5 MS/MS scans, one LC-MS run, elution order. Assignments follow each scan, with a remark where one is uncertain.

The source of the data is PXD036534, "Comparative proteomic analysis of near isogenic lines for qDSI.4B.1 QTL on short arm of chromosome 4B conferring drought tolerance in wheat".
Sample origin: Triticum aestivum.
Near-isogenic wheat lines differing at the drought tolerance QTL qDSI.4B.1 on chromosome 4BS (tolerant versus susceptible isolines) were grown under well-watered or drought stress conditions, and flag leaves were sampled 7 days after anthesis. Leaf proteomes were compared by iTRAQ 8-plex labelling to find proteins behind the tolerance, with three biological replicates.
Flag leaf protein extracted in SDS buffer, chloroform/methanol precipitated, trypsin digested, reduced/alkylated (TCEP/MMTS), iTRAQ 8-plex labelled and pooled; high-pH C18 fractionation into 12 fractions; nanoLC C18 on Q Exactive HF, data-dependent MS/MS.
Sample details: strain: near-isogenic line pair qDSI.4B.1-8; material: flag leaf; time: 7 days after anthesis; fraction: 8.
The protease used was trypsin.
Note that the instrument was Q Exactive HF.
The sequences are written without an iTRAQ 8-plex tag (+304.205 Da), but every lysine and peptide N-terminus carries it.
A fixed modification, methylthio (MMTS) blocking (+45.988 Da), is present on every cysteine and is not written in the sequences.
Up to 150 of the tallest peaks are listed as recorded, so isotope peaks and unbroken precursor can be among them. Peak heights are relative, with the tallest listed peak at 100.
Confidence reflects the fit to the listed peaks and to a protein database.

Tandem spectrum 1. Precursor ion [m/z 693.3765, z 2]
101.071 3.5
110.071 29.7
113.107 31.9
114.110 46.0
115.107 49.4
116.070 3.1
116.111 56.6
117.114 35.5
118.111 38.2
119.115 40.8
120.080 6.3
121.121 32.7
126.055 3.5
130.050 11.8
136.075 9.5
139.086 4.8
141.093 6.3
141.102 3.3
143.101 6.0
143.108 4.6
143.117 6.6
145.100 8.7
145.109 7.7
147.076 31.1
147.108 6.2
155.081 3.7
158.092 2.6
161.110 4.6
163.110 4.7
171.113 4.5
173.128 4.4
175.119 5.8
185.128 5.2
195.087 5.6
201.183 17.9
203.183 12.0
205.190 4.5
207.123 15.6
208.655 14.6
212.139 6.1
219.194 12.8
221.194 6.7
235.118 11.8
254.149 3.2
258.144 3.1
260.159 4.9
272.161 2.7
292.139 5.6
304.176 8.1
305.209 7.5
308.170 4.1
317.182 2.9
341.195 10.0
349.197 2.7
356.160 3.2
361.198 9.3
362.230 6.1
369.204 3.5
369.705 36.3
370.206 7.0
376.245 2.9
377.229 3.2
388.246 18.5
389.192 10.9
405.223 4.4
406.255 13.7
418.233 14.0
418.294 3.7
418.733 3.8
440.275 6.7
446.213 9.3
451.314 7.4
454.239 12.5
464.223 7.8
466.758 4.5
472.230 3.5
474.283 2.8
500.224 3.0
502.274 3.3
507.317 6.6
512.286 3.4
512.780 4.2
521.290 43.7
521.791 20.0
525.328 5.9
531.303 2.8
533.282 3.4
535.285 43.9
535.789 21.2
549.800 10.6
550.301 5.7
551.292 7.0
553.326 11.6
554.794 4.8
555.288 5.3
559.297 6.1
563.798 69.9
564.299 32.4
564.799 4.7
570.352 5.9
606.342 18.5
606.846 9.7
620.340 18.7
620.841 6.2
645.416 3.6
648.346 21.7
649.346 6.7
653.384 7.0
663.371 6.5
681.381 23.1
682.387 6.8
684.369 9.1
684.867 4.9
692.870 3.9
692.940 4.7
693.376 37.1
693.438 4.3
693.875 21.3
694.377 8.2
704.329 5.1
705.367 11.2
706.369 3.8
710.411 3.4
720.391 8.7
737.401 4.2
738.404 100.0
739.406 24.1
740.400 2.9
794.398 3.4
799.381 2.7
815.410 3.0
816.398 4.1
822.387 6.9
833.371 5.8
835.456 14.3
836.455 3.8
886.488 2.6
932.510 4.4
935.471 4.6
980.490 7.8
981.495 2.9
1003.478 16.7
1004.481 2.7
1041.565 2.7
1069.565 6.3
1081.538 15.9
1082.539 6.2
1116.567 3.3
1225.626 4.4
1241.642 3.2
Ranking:
#1 TFQGPPHGIQ (confident)
PTMs: only the fixed ones; Monoisotopic mass: 1384.7406 Da; Termini: one end was not made by the enzyme
Assigned peaks: b_4 = 738.404, b_8^2+ = 563.798, reporter ion = 116.111, reporter ion = 115.107, reporter ion = 114.110, b_7^2+ = 535.285, reporter ion = 119.115, reporter ion = 118.111, parent^2+ = 693.376, reporter ion = 117.114, reporter ion = 121.121, b_8^2+ M+1 = 564.299, reporter ion = 113.107, y_1 = 147.076, immonium H = 110.071, b_4 M+1 = 739.406, b_3 = 681.381, y_6 = 648.346, parent^2+ M+1 = 693.875, b_7^2+ M+1 = 535.789, b_9^2+ = 620.340, internal PH-CO = 207.123, b_5 = 835.456, b_1 = 406.255, y_4 = 454.239, y_1-NH3 = 130.050, internal PH = 235.118, b_2 = 553.326, y_7 = 705.367, internal GPPH = 389.192, parent-H2O^2+ = 684.369, b_4-H2O = 720.391, parent^2+ M+2 = 694.377, y_9 = 980.490, intact tag = 305.209, a_3 = 653.384, y_5 = 551.292, b_3 M+1 = 682.387, y_6 M+1 = 649.346, internal GI-CO = 143.117, b_3-H2O = 663.371, b_7 = 1069.565, b_9^2+ M+1 = 620.841, a_2 = 525.328, internal PHG = 292.139, internal HG = 195.087, b_8-NH3^2+ = 555.288, parent-H2O^2+ M+1 = 684.867, y_2 = 260.159, b_8-H2O^2+ = 554.794, b_8^2+ M+2 = 564.799, internal GI = 171.113, internal PHGI = 405.223, b_6 = 932.510, y_8-NH3 = 816.398, internal HGI = 308.170, b_5 M+1 = 836.455, y_7 M+1 = 706.369, internal GP = 155.081, immonium Q = 101.071, a_4 = 710.411, internal PPHGI = 502.274, y_3 = 317.182, y_9 M+1 = 981.495

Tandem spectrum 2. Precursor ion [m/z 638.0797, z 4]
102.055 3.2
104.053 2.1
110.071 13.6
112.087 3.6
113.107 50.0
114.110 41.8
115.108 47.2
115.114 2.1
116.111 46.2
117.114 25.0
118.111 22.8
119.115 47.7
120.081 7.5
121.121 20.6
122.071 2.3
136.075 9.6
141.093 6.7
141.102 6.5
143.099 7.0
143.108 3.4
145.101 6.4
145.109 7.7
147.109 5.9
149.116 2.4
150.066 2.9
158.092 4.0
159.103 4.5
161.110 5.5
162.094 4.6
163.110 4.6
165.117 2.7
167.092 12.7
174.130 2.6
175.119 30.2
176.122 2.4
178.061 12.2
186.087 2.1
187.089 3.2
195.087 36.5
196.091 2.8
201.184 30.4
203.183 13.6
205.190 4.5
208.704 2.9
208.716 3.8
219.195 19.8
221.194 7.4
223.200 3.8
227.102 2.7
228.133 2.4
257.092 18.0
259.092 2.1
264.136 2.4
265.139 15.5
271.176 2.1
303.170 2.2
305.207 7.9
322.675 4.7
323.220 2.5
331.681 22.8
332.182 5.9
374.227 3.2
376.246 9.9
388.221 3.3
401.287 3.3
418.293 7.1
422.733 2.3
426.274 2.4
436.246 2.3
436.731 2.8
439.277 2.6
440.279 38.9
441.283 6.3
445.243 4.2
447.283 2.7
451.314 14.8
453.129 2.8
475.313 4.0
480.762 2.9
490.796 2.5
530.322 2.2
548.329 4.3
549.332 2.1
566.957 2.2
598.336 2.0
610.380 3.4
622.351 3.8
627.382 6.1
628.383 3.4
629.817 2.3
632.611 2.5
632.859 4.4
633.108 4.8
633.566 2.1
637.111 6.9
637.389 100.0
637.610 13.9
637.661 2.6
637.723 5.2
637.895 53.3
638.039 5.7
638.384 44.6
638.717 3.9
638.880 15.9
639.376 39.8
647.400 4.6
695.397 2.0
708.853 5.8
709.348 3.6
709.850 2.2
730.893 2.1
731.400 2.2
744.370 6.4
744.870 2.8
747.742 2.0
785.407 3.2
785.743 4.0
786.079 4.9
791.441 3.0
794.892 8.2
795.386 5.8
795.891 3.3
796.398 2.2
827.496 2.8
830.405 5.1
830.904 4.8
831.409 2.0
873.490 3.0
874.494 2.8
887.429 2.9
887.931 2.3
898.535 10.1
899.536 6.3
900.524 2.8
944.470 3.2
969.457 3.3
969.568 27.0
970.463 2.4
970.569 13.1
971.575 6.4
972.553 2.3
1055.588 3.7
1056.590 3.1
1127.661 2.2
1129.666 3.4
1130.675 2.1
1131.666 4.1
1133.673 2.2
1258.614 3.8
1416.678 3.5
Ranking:
#1 GHYLNATAGTCEEMIKR isolated at M+1 (confident)
PTMs: only the fixed ones; Monoisotopic mass: 2547.2857 Da
Assigned peaks: reporter ion = 113.107, reporter ion = 119.115, reporter ion = 115.108, reporter ion = 116.111, reporter ion = 114.110, y_1 = 175.119, reporter ion = 117.114, reporter ion = 118.111, b_3^2+ = 331.681, reporter ion = 121.121, immonium H = 110.071, immonium Y = 136.075, y_11^2+ = 794.892, y_10^2+ = 744.370, b_3^2+ M+1 = 332.182, y_9^2+ = 708.853, y_12^2+ = 830.405, y_12^2+ M+1 = 830.904, b_3-H2O^2+ = 322.675, b_5^2+ = 445.243, y_1-NH3 = 158.092, y_7 = 1258.614, immonium R-NH3 = 112.087, y_9^2+ M+1 = 709.348, y_9 = 1416.678, b_4^2+ = 388.221, immonium E = 102.055, b_6^2+ = 480.762, y_13^2+ = 887.429, y_10^2+ M+1 = 744.870, b_5-NH3^2+ = 436.731, y_5^2+ = 490.796, y_4^2+ = 426.274, y_1 M+1 = 176.122, y_13^2+ M+1 = 887.931, y_7^2+ = 629.817, y_9^2+ M+2 = 709.850, reporter ion = 115.114, immonium M = 104.053, parent-NH3^4+ = 633.566, y_12^2+ M+2 = 831.409

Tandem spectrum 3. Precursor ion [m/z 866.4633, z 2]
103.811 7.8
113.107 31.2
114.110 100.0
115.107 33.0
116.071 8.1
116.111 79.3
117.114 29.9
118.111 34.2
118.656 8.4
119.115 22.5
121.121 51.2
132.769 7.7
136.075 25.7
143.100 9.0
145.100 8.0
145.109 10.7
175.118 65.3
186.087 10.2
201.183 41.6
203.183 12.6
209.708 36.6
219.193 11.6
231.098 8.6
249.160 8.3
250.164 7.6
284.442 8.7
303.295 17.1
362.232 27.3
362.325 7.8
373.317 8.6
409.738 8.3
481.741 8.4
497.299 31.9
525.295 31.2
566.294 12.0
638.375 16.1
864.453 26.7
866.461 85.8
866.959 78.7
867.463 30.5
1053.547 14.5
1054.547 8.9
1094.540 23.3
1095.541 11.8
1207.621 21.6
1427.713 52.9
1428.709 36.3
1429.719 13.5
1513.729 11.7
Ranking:
#1 GYITEGQIYIDR (confident)
PTMs: only the fixed ones; Monoisotopic mass: 1730.9146 Da; Termini: one end was not made by the enzyme
Assigned peaks: reporter ion = 114.110, parent^2+ = 866.461, reporter ion = 116.111, parent^2+ M+1 = 866.959, y_1 = 175.118, reporter ion = 121.121, reporter ion = 118.111, reporter ion = 115.107, a_2 = 497.299, reporter ion = 113.107, b_2 = 525.295, parent^2+ M+2 = 867.463, reporter ion = 117.114, b_1 = 362.232, y_7 = 864.453, immonium Y = 136.075, y_9 = 1094.540, reporter ion = 119.115, y_10 = 1207.621, b_3 = 638.375, b_7 = 1053.547, y_4 = 566.294, y_9 M+1 = 1095.541, internal GQ = 186.087, b_7 M+1 = 1054.547, internal TE = 231.098

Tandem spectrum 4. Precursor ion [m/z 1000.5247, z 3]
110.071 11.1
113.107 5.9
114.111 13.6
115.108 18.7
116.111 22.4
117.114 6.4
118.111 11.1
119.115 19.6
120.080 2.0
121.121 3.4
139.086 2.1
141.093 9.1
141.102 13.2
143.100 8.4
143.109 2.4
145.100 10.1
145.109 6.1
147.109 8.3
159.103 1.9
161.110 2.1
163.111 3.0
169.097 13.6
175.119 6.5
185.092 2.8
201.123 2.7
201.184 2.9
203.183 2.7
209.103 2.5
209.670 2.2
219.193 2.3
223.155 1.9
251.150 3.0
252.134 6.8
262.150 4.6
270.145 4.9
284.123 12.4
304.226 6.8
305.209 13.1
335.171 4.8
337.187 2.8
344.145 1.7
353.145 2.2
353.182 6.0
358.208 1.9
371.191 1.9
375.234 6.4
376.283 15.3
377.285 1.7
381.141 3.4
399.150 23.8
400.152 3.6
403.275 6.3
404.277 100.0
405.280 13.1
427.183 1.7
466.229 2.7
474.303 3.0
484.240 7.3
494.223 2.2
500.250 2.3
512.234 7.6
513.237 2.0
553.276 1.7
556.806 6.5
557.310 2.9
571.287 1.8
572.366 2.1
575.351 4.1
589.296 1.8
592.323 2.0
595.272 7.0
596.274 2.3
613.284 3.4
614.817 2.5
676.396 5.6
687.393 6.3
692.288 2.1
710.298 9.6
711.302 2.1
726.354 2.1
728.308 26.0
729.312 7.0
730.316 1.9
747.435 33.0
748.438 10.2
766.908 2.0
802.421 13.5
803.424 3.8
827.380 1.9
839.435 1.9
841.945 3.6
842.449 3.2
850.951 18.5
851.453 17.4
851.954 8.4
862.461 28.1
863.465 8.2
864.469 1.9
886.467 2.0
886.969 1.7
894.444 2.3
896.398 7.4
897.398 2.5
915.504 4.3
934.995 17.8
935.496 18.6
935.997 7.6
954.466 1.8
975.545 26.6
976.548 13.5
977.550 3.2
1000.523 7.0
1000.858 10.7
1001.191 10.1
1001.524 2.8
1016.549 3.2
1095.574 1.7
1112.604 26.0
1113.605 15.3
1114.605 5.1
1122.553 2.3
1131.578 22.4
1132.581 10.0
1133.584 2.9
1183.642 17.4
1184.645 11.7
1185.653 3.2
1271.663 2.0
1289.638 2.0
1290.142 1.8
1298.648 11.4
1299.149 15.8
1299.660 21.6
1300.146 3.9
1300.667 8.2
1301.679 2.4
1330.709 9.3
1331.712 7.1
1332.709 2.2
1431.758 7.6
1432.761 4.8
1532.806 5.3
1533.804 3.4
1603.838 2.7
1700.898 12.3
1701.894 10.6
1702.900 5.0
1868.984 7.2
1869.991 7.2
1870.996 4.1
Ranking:
#1 VPADDLTDPAPATTFAHLDATTVLSR (confident)
PTMs: only the fixed ones; Monoisotopic mass: 2998.5554 Da; Termini: one end was not made by the enzyme
Assigned peaks: b_1 = 404.277, y_7 = 747.435, y_8 = 862.461, y_9 = 975.545, y_10 = 1112.604, internal PADD = 399.150, b_8 = 1131.578, reporter ion = 116.111, y_25^2+ M+2 = 1299.660, reporter ion = 119.115, reporter ion = 115.108, y_18^2+ M+1 = 935.496, y_16^2+ = 850.951, y_18^2+ = 934.995, y_11 = 1183.642, y_16^2+ M+1 = 851.453, y_25^2+ M+1 = 1299.149, y_10 M+1 = 1113.605, a_1 = 376.283, reporter ion = 114.111, internal PA = 169.097, y_9 M+1 = 976.548, b_5 = 802.421, internal PA-CO = 141.102, b_1 M+1 = 405.280, internal PAD = 284.123, y_16 = 1700.898, y_11 M+1 = 1184.645, y_25^2+ = 1298.648, reporter ion = 118.111, immonium H = 110.071, parent^3+ M+1 = 1000.858, y_16 M+1 = 1701.894, y_7 M+1 = 748.438, parent^3+ M+2 = 1001.191, b_8 M+1 = 1132.581, y_12 = 1330.709, y_16^2+ M+2 = 851.954, y_8 M+1 = 863.465, y_18^2+ M+2 = 935.997, y_13 = 1431.758, internal PADDL = 512.234, y_18 = 1868.984, y_18 M+1 = 1869.991, y_12 M+1 = 1331.712, parent^3+ = 1000.523, internal PAT-H2O = 252.134, y_1 = 175.119, y_10^2+ = 556.806, reporter ion = 117.114, y_3 = 375.234, b_4 = 687.393, reporter ion = 113.107, y_6 = 676.396, y_14 = 1532.806, y_10 M+2 = 1114.605, y_16 M+2 = 1702.900, internal PAT = 270.145, y_13 M+1 = 1432.761, y_2 = 262.150, b_6 = 915.504, y_5 = 575.351, y_18 M+2 = 1870.996, b_5 M+1 = 803.424, y_16-H2O^2+ = 841.945, internal PADD M+1 = 400.152, reporter ion = 121.121, y_14 M+1 = 1533.804, internal PADDLT = 613.284, b_7 = 1016.549, y_16-H2O^2+ M+1 = 842.449, y_11 M+2 = 1185.653, y_9 M+2 = 977.550, internal HL = 251.150, y_4 = 474.303, y_10^2+ M+1 = 557.310, b_8 M+2 = 1133.584, internal PAPA = 337.187, parent^3+ M+3 = 1001.524, internal TV = 201.123, y_15 = 1603.838, internal AH = 209.103, y_12 M+2 = 1332.709, b_3 = 572.366, y_14^2+ = 766.908, y_25-H2O^2+ = 1289.638, y_17^2+ = 886.467, internal PADDL M+1 = 513.237, y_11^2+ = 592.323, internal HL-CO = 223.155, y_8 M+2 = 864.469, internal PATT = 371.191, y_3-NH3 = 358.208, y_25-H2O^2+ M+1 = 1290.142, internal PATTFA = 589.296, a_1 M+1 = 377.285, y_17^2+ M+1 = 886.969, y_10-NH3 = 1095.574, internal DDL = 344.145

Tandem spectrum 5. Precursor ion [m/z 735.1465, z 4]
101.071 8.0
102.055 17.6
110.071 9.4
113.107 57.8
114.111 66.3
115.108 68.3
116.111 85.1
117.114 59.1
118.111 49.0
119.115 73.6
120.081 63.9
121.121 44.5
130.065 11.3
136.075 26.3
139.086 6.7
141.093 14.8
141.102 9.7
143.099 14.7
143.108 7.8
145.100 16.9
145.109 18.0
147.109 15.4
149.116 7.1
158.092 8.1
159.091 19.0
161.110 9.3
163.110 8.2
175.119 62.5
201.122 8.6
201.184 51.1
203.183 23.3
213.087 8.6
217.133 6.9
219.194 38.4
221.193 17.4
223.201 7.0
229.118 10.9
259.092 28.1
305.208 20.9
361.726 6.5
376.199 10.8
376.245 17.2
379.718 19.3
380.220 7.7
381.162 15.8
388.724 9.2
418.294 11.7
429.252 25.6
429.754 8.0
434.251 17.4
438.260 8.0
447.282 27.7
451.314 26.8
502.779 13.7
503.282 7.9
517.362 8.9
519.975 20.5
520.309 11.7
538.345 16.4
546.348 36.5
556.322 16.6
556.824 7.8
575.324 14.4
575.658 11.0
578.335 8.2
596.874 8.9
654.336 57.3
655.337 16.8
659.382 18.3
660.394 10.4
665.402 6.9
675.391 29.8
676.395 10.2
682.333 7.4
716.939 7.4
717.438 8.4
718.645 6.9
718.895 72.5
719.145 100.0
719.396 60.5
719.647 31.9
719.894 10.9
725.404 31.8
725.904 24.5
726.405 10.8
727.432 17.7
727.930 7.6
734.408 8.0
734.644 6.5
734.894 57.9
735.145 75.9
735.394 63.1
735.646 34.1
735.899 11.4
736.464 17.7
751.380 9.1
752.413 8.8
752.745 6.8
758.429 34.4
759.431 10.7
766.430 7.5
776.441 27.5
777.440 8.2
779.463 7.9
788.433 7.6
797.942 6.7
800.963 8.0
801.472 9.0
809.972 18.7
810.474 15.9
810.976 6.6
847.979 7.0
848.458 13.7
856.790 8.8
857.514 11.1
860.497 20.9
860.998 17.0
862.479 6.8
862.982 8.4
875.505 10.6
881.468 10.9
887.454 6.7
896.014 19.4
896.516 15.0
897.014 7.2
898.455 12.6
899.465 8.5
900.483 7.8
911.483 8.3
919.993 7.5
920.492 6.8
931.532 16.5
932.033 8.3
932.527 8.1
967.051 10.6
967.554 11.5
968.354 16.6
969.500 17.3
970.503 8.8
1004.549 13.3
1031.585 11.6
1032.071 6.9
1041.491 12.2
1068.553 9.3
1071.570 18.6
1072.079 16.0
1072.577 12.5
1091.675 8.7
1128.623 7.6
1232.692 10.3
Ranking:
#1 EM[+15.9949]TLGFVDLLRDDFIEKDR isolated at M+1 (leaning)
Assigned peaks: parent-CH4SO^4+ M+1 = 719.145, reporter ion = 116.111, parent^4+ M+1 = 735.145, reporter ion = 119.115, parent-CH4SO^4+ = 718.895, reporter ion = 115.108, reporter ion = 114.111, parent^4+ M+2 = 735.394, y_1 = 175.119, parent-CH4SO^4+ M+2 = 719.396, reporter ion = 117.114, parent^4+ = 734.894, reporter ion = 113.107, a_3 = 654.336, reporter ion = 118.111, reporter ion = 121.121, parent^4+ M+3 = 735.646, parent-CH4SO^4+ M+3 = 719.647, intact tag = 305.208, y_15^2+ = 1071.570, immonium E = 102.055, b_1 = 434.251, a_3 M+1 = 655.337, y_6^2+ = 556.322, y_15^2+ M+1 = 1072.079, y_11^3+ = 575.324, y_15^2+ M+2 = 1072.577, y_11^3+ M+1 = 575.658, y_16^3+ = 752.413, y_11^2+ M+1 = 862.982, y_12-NH3^2+ = 911.483, y_1-NH3 = 158.092, y_6^2+ M+1 = 556.824, y_12^2+ = 919.993, b_3 = 682.333, y_16^3+ M+1 = 752.745, y_12^2+ M+1 = 920.492, y_11^2+ = 862.479, y_3^2+ = 361.726